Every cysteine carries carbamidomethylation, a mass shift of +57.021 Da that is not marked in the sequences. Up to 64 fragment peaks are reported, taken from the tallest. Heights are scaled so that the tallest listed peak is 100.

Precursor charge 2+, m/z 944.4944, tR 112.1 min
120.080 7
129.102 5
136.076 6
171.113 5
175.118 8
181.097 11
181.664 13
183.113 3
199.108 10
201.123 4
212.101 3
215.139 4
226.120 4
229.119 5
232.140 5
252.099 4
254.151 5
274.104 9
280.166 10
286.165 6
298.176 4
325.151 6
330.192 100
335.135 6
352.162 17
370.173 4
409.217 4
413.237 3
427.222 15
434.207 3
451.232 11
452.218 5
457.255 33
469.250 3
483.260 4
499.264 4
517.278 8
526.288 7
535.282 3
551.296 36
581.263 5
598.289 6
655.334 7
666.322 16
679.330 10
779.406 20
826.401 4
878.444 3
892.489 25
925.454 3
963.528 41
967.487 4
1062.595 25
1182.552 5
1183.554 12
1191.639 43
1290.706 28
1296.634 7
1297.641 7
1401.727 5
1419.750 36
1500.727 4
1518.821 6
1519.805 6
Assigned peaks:
175.118,y1
551.296,y5
666.322,y6
779.406,y7
892.489,y8
963.528,y9
1062.595,y10
1191.639,y11
1290.706,y12
1419.750,y13
1518.821,y14
370.173,b4
598.289,b6
826.401,b8
252.099,b3-NH3
352.162,b4-H2O
451.232,b5-H2O
452.218,b5-NH3
581.263,b6-NH3
171.113,internal VA
181.097,internal PT-H2O
183.113,internal TV-H2O
199.108,internal PT
201.123,internal TV
229.119,internal VE
274.104,internal DGT
280.166,internal PTV-H2O
298.176,internal PTV
413.237,internal EVAL
427.222,internal PTVE
526.288,internal PTVEV
655.334,internal PTVEVE
120.080,imm. F
ID: GNPTVEVEVALIDGTFAR
Reliability: 0.99
PTMs: none; Chemical formula: C83H134N22O28; Calculated monoisotopic mass: 1886.9738 Da; Error: +0.2 ppm; Explained intensity: 60%; Precursor neutral mass: 1886.974 Da

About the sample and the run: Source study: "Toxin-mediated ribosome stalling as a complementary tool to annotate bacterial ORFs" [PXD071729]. Sample from Mycobacterium tuberculosis H37Rv. The proteins had been digested by trypsin. Which instrument? Orbitrap Eclipse.